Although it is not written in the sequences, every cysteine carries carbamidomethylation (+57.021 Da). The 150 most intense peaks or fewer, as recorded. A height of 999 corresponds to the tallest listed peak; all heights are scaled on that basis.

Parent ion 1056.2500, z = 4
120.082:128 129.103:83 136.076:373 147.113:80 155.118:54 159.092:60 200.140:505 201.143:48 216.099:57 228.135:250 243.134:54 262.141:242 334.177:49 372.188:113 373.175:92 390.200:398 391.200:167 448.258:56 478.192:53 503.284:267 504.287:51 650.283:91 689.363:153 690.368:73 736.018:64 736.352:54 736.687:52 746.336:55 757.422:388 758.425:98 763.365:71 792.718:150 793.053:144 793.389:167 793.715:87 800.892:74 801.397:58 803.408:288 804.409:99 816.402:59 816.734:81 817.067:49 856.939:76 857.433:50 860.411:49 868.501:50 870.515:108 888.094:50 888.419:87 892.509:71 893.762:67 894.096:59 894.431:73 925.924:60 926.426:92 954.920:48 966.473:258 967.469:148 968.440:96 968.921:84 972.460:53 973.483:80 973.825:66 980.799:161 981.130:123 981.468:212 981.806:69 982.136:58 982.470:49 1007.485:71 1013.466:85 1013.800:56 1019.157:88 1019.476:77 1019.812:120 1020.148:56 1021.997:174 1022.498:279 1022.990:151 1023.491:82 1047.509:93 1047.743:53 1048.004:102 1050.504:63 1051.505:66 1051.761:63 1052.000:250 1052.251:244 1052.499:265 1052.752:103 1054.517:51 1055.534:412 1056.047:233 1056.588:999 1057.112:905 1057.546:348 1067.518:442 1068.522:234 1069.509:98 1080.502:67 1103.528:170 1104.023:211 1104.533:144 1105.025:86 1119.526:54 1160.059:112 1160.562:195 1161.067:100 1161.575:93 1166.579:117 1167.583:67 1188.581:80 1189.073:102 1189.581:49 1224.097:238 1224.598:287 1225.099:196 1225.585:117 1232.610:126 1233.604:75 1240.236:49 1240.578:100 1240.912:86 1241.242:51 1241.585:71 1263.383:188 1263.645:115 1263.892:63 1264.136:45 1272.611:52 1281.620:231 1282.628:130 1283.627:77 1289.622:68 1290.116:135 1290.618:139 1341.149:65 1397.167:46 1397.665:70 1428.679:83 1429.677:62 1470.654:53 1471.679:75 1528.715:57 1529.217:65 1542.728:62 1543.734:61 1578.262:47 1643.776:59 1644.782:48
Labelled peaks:
120.082,imm. F
129.103,y1-H2O
136.076,imm. Y
147.113,y1
159.092,imm. W
200.140,internal-NI-CO
201.143,internal-NI-CO isotope
216.099,internal-TN
228.135,internal-NI
262.141,y2
334.177,internal-YLG
372.188,y3-H2O
373.175,y3-NH3
390.200,y3
391.200,y3 isotope
478.192,internal-TNFD
503.284,y4
504.287,internal-NIIY
650.283,b6
689.363,y5
690.368,y5 isotope
736.018,b20+++
736.352,b20+++ isotope
736.687,b20+++ 2nd isotope
746.336,b7-NH3
763.365,b7
792.718,b22+++
793.053,b22+++ isotope
793.389,b22+++ 2nd isotope
800.892,b15++
801.397,b15++ isotope
803.408,y6
804.409,y6 isotope
816.402,b23+++
816.734,b23+++ isotope
817.067,b23+++ 2nd isotope
893.762,b25+++
894.096,b25+++ isotope
894.431,b25+++ 2nd isotope
926.426,b8
966.473,y7
967.469,y7 isotope
972.460,b18++
980.799,b27+++
981.130,b27+++ isotope
981.468,b27+++ 2nd isotope
981.806,b27+++ 3rd isotope
1013.466,b19-NH3++
1019.157,b28+++
1021.997,b19++
1022.498,b19++ isotope
1050.504,y8-NH3
1051.505,parent-H2O++++
1051.761,parent-NH3++++
1054.517,b9
1067.518,y8
1068.522,y8 isotope
1103.528,b20++
1104.023,b20++ isotope
1104.533,b20++ 2nd isotope
1160.059,b21++
1160.562,b21++ isotope
1161.067,b21++ 2nd isotope
1161.575,b21++ 3rd isotope
1166.579,y9
1167.583,y9 isotope
1188.581,b22++
1189.073,b22++ isotope
1189.581,b22++ 2nd isotope
1224.097,b23++
1224.598,b23++ isotope
1225.099,b23++ 2nd isotope
1240.236,b33+++
1240.578,b33+++ isotope
1240.912,b33+++ 2nd isotope
1241.242,b33+++ 3rd isotope
1281.620,y10
1282.628,y10 isotope
1283.627,y10 2nd isotope
1289.622,b24++
1290.116,b24++ isotope
1290.618,b24++ 2nd isotope
1397.167,b26++
1397.665,b26++ isotope
1428.679,y11
1429.677,y11 isotope
1542.728,y12
1543.734,y12 isotope
1643.776,y13
1644.782,y13 isotope
Putative peptide: YSGDNIIYKPPGHSAPDMVYLGAMTNFDVTYNWIQDK isolated at M+1
Match confidence: 0.90
Competing matches: none in contention
Modified residues: none
Theoretical neutral mass: 4219.9660 Da
Matched intensity: 59%
Backbone bonds with an ion: 24 of 36
From protein: Endoplasmic reticulum resident protein 44 (ERP44, Q9BS26)
Residues: 204-240
Measured neutral mass: 4220.971 Da (M+1 peak)
Stretches of unproven order: Y1-I6, P10-A15, P16-M18

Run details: The sample material stems from Homo sapiens. The peptides come from proteins digested with trypsin. These are HCD spectra.